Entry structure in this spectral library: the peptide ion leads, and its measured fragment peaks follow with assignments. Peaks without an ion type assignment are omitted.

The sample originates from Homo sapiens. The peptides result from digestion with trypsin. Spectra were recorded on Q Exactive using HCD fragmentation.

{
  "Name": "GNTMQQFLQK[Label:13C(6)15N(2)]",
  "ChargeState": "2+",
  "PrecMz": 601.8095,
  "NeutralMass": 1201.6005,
  "MZ": [120.0816, 137.1168, 155.1276, 172.0726, 255.1100, 257.1262, 273.1198, 543.3434, 671.3923, 782.4375, 799.4499, 930.4909],
  "i": [77.9, 62.4, 84.9, 83.6, 100.0, 46.9, 63.9, 45.0, 52.6, 83.3, 85.9, 63.8],
  "label": ["imm(F)", "y1-18", "y1", "b2", "b3-18", "int. QQ", "b3", "y4", "y5", "y6-17", "y6", "y7"]
}
Confidence: 99%

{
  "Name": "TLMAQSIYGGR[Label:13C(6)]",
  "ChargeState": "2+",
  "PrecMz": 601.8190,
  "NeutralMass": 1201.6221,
  "MZ": [104.0538, 187.1443, 215.1392, 295.1812, 458.2430, 658.3549, 786.4194, 857.4525, 988.4843],
  "i": [24.1, 100.0, 65.1, 17.5, 28.2, 47.6, 28.2, 78.5, 62.6],
  "label": ["imm(M)", "a2", "b2", "y3", "y4", "y6", "y7", "y8", "y9"]
}
Confidence: 99%

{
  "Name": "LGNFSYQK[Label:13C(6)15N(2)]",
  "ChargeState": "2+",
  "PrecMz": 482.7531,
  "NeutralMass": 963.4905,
  "MZ": [120.0814, 136.0760, 137.1168, 143.1183, 155.1272, 171.1134, 265.1763, 266.1582, 283.1862, 446.2483, 533.2816, 680.3514, 794.3979],
  "i": [66.7, 73.6, 70.5, 50.1, 65.4, 100.0, 37.3, 31.1, 63.9, 57.7, 66.1, 33.0, 52.5],
  "label": ["imm(F)", "imm(Y)", "y1-18", "a2", "y1", "b2", "y2-18", "y2-17", "y2", "y3", "y4", "y5", "y6"]
}
Confidence: 99%